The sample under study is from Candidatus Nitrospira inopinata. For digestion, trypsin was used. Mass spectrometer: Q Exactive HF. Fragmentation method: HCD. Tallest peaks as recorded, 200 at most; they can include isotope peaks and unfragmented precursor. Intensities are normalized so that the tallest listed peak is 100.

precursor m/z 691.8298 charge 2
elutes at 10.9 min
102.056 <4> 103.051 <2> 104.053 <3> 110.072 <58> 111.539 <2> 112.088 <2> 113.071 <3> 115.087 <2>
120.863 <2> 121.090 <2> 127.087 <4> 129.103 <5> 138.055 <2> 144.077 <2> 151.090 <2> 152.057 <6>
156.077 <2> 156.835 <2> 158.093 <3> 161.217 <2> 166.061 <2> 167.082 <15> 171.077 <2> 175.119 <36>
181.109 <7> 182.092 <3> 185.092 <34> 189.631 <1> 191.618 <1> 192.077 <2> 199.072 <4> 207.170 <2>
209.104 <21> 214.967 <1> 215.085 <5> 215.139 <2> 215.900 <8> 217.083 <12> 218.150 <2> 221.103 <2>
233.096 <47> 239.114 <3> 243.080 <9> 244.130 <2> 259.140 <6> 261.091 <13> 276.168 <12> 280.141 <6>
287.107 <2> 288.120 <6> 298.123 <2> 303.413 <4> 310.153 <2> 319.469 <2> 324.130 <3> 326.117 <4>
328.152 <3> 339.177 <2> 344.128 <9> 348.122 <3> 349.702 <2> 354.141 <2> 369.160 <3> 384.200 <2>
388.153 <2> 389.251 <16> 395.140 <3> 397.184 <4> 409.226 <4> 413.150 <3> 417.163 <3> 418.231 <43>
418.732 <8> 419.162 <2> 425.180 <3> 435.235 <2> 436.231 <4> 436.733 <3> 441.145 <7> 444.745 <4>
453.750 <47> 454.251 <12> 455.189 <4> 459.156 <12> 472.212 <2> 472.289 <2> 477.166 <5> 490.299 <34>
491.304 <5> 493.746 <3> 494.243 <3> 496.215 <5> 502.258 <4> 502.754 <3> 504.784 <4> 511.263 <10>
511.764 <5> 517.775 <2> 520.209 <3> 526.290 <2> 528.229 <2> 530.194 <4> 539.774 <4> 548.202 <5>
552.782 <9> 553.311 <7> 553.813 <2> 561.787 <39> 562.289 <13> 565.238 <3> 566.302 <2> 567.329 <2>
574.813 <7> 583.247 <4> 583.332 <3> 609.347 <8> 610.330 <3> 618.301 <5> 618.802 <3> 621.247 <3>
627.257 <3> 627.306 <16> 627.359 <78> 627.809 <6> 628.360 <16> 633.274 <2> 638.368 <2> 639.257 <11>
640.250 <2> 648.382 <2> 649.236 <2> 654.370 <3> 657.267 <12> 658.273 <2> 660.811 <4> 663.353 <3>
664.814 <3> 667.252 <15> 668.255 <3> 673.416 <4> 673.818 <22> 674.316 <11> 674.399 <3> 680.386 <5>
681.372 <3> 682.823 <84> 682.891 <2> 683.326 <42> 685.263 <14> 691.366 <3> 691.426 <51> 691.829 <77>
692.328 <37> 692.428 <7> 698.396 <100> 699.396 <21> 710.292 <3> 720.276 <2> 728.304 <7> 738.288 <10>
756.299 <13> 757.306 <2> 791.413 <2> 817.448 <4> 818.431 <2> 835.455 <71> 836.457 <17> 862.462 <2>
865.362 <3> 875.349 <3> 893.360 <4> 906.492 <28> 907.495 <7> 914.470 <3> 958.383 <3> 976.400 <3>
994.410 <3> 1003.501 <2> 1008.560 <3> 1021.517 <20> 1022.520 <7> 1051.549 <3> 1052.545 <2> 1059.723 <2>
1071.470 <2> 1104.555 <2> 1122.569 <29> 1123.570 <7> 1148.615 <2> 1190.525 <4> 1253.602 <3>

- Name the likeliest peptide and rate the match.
  - EMTDAHAHTLTR (0.99)

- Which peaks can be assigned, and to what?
  m/z 102.056: a1
m/z 104.053: Imm-M
m/z 110.072: Imm-H
m/z 112.088: Imm-R-NH3
m/z 158.093: y1-NH3
m/z 175.119: y1
m/z 181.109: internal AH-CO
m/z 199.072: internal TD-H2O
m/z 209.104: internal AH
m/z 215.139: internal TL
m/z 217.083: internal TD
m/z 221.103: internal HT-H2O
m/z 233.096: a2
m/z 239.114: internal HT
m/z 243.080: b2-H2O
m/z 259.140: y2-NH3
m/z 261.091: b2
m/z 276.168: y2
m/z 280.141: internal AHA
m/z 288.120: internal TDA
m/z 310.153: internal AHT
m/z 324.130: internal DAH
m/z 344.128: b3-H2O
m/z 348.122: internal MTD
m/z 349.702: y6 2+
m/z 389.251: y3
m/z 409.226: y7-H2O 2+
m/z 418.231: y7 2+
m/z 418.732: y7 2+ isotope
m/z 419.162: internal MTDA
m/z 425.180: internal TDAH
m/z 444.745: y8-H2O 2+
m/z 453.750: y8 2+
m/z 454.251: y8 2+ isotope
m/z 459.156: b4-H2O
m/z 472.289: y4-H2O
m/z 477.166: b4
m/z 490.299: y4
m/z 491.304: y4 isotope
m/z 502.258: y9-H2O 2+
m/z 502.754: y9-NH3 2+
m/z 511.263: y9 2+
m/z 511.764: y9 2+ isotope
m/z 520.209: a5
m/z 530.194: b5-H2O
m/z 548.202: b5
m/z 552.782: y10-H2O 2+
m/z 561.787: y10 2+
m/z 562.289: y10 2+ isotope
m/z 609.347: y5-H2O
m/z 610.330: y5-NH3
m/z 618.301: y11-H2O 2+
m/z 618.802: y11-H2O 2+ isotope
m/z 627.306: y11 2+
m/z 627.359: y5
m/z 627.809: y11 2+ isotope
m/z 628.360: y5 isotope
m/z 657.267: a6
m/z 658.273: a6 isotope
m/z 667.252: b6-H2O
m/z 668.255: b6-H2O isotope
m/z 680.386: y6-H2O
m/z 681.372: y6-NH3
m/z 682.823: precursor-H2O 2+
m/z 683.326: precursor-H2O 2+ isotope
m/z 685.263: b6
m/z 691.829: precursor 2+
m/z 692.328: precursor 2+ isotope
m/z 698.396: y6
m/z 699.396: y6 isotope
m/z 728.304: a7
m/z 738.288: b7-H2O
m/z 756.299: b7
m/z 757.306: b7 isotope
m/z 817.448: y7-H2O
m/z 818.431: y7-NH3
m/z 835.455: y7
m/z 836.457: y7 isotope
m/z 865.362: a8
m/z 875.349: b8-H2O
m/z 893.360: b8
m/z 906.492: y8
m/z 907.495: y8 isotope
m/z 976.400: b9-H2O
m/z 994.410: b9
m/z 1003.501: y9-H2O
m/z 1021.517: y9
m/z 1022.520: y9 isotope
m/z 1104.555: y10-H2O
m/z 1122.569: y10
m/z 1123.570: y10 isotope
m/z 1190.525: b11-H2O
m/z 1253.602: y11

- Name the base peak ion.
  That peak, m/z 698.396, is y6: the last 6 residues (AHTLTR), charge 1+.

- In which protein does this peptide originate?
  Uncharacterized protein (NITINOP_1407, A0A0S4KTB7), residues 100 to 111.

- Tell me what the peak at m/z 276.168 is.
  The peak at m/z 276.168 belongs to y2, i.e. the last 2 residues (TR), charge 1+.